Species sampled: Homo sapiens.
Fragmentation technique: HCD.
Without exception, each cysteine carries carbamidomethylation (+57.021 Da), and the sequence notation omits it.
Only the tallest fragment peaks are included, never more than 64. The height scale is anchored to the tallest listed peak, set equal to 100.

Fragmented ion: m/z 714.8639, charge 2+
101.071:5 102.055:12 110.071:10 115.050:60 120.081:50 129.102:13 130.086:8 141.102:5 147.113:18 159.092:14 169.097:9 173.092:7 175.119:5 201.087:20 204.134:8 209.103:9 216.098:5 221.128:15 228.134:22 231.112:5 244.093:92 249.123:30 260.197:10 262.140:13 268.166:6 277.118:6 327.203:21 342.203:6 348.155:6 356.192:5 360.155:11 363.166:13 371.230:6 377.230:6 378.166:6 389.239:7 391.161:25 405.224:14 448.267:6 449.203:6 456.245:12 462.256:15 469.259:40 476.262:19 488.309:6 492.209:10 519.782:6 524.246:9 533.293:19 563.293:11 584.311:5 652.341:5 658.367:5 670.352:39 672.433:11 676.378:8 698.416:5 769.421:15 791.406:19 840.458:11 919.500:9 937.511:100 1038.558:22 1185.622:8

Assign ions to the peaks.
147.113  y1 +K
262.140  y2 +D
462.256  y4 +SL
533.293  y5 +A
670.352  y6 +H
769.421  y7 +V
840.458  y8 +A
937.511  y9 +P
469.259  y9++
1038.558  y10 +T
519.782  y10++
1185.622  y11 +F
115.050  b1 +(carb)-A
244.093  b2 +E
391.161  b3 +F
492.209  b4 +T
129.102  y1-H2O
130.086  y1-NH3
652.341  y6-H2O
919.500  y9-H2O
584.311  y11-H2O++
216.098  a2
363.166  a3
141.102  int. PA-CO
169.097  int. PA
209.103  int. HA
221.128  int. FT-CO
231.112  int. FT-H2O
249.123  int. FT
268.166  int. PAV
277.118  int. EF
360.155  int. EFT-H2O
378.166  int. EFT
405.224  int. PAVH
476.262  int. PAVHA
563.293  int. PAVHAS
102.055  imm E
110.071  imm H
120.081  imm F

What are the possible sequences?
  (carb)-AEFTPAVHASLDK	secure

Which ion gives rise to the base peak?
mz=937.511; ion=y9; description=the last 9 residues (PAVHASLDK), charge 1+

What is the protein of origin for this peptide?
Hemoglobin subunit alpha (HBA1, P69905), residues 116 to 128.